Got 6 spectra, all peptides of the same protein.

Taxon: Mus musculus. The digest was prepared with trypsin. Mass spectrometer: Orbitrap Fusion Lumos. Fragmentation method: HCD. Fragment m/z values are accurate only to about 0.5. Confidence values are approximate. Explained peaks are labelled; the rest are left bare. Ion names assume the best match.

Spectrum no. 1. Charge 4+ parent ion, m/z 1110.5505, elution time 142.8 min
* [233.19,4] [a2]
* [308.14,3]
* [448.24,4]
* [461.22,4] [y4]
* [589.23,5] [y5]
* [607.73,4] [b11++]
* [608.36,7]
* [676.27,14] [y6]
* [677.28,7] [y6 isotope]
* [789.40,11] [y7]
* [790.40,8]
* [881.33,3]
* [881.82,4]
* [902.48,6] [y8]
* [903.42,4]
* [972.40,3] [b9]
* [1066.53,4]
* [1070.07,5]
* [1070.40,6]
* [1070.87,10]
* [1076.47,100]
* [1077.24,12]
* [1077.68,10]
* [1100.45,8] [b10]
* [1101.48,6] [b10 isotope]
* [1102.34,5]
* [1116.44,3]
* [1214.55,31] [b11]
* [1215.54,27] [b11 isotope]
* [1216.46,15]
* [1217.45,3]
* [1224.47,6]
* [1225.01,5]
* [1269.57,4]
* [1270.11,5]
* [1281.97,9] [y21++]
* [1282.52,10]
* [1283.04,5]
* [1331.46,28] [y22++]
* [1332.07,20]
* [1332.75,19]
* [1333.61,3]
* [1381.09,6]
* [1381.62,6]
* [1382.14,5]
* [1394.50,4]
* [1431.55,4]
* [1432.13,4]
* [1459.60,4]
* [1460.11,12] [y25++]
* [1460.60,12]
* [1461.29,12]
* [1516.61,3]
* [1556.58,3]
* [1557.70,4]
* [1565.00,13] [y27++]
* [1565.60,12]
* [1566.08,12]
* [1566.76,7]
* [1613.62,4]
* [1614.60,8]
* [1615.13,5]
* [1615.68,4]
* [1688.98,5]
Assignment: LFASTDHTVQNPPLGTVVDSEATRPEWYDFYLISQTANR
Certainty: 0.99

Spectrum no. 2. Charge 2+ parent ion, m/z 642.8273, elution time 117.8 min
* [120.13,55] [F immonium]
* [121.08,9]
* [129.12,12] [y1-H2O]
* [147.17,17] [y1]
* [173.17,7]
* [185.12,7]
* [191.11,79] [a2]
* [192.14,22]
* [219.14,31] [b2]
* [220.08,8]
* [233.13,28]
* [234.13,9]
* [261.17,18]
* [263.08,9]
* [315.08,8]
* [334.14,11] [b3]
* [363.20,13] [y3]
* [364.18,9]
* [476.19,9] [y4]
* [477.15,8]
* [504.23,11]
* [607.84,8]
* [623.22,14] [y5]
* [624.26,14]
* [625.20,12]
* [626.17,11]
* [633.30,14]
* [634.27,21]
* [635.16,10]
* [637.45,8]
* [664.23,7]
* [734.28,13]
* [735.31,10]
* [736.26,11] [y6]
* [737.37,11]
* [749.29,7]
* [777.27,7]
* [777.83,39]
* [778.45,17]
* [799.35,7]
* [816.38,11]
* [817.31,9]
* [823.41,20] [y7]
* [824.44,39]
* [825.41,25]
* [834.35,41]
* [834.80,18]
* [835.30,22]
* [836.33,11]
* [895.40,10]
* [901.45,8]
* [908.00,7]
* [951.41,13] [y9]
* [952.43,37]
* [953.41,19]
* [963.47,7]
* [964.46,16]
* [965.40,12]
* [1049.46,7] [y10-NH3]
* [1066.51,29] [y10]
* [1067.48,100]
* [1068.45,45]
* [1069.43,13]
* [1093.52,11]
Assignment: AFDGASLFLSEK
Certainty: 0.99

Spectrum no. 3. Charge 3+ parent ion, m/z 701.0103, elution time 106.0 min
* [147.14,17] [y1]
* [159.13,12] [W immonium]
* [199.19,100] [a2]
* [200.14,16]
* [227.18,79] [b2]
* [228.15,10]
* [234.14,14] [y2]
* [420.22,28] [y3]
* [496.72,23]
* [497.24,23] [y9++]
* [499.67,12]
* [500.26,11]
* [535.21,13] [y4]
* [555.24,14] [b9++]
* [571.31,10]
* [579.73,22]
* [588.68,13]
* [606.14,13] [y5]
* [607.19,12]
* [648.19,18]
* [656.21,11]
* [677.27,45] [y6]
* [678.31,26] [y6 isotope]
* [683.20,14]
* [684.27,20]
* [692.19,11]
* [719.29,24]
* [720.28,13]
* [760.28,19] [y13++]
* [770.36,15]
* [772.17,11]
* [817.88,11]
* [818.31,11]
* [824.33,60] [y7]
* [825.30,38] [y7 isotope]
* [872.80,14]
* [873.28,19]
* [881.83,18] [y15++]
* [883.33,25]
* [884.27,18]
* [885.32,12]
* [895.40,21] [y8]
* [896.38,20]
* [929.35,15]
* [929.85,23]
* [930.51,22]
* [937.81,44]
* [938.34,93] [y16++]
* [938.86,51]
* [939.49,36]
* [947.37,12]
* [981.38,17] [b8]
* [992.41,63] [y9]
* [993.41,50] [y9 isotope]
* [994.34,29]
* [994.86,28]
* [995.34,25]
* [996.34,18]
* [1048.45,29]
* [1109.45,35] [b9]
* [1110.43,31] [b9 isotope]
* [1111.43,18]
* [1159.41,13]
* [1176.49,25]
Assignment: ILLQDHTC(cam)QPAFAADWSK
Certainty: 0.99

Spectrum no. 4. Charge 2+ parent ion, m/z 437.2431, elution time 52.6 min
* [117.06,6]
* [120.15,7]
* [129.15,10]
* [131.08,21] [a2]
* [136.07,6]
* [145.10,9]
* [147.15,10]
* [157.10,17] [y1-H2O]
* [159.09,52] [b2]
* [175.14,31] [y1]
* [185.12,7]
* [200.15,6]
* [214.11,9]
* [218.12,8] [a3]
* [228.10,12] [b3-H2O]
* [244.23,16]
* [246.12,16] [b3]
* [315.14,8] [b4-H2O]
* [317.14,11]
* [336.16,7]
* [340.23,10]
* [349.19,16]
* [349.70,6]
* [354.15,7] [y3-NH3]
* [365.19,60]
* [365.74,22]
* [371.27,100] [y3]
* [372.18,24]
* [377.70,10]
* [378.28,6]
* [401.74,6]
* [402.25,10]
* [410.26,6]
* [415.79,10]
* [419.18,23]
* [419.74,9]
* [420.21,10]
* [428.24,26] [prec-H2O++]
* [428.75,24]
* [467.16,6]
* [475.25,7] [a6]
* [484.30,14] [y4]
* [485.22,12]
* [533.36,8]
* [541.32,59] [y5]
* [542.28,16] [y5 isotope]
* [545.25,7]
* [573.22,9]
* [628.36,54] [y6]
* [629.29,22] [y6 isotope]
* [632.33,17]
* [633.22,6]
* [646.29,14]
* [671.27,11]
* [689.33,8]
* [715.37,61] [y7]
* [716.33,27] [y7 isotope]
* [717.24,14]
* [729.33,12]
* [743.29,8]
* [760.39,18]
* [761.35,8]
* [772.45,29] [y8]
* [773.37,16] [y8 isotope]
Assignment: TGSSGIPVR
Certainty: 0.99

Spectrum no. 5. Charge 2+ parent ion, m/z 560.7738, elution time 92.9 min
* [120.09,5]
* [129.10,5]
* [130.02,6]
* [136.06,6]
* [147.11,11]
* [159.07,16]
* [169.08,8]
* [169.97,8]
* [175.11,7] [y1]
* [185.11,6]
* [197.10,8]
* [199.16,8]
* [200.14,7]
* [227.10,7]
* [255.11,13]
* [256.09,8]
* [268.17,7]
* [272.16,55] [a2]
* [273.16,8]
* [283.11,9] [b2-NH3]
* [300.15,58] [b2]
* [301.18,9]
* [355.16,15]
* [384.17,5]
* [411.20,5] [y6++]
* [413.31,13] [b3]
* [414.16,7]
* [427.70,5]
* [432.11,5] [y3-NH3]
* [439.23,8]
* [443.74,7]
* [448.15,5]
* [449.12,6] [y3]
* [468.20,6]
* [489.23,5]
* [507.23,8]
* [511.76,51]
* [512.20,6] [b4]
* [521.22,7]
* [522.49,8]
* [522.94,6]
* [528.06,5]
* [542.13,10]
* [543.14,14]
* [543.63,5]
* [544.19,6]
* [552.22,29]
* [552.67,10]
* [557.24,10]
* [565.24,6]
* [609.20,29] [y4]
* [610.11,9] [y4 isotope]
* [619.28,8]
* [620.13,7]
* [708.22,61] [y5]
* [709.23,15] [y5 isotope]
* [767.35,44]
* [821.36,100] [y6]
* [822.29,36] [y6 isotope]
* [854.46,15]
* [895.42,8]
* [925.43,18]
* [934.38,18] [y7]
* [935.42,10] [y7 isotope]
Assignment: WLIVC(cam)C(cam)NR
Certainty: 0.99

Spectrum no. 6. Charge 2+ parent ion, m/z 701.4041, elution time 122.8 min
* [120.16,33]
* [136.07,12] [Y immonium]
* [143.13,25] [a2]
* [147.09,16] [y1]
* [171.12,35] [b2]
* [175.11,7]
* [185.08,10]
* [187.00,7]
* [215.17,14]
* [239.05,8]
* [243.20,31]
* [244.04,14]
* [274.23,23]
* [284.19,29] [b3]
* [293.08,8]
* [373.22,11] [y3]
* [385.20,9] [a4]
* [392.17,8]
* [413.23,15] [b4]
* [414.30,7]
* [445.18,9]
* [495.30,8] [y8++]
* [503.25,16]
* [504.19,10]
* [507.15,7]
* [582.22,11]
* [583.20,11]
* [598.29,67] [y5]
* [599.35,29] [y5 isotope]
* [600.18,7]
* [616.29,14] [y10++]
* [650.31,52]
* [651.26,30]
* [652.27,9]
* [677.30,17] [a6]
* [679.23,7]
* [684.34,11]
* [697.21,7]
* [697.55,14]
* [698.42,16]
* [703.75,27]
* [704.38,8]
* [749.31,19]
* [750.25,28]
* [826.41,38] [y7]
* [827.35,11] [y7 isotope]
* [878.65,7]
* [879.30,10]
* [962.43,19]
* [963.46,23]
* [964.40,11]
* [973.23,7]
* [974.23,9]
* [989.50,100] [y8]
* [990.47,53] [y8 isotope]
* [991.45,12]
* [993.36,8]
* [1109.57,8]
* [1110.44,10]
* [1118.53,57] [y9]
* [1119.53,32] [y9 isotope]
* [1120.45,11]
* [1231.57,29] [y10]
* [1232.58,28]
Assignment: AVLEYEVPQLLK
Certainty: 0.99

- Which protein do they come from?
  Piwi-like protein 4 (Piwil4, Q8CGT6).

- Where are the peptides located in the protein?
  TGSSGIPVR (94-102), AFDGASLFLSEK (151-162), ILLQDHTCQPAFAADWSK (449-466), WLIVCCNR (482-489), AVLEYEVPQLLK (697-708), LFASTDHTVQNPPLGTVVDSEATRPEWYDFYLISQTANR (735-773).

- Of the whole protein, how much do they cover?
  Coverage 12% (98/848 residues).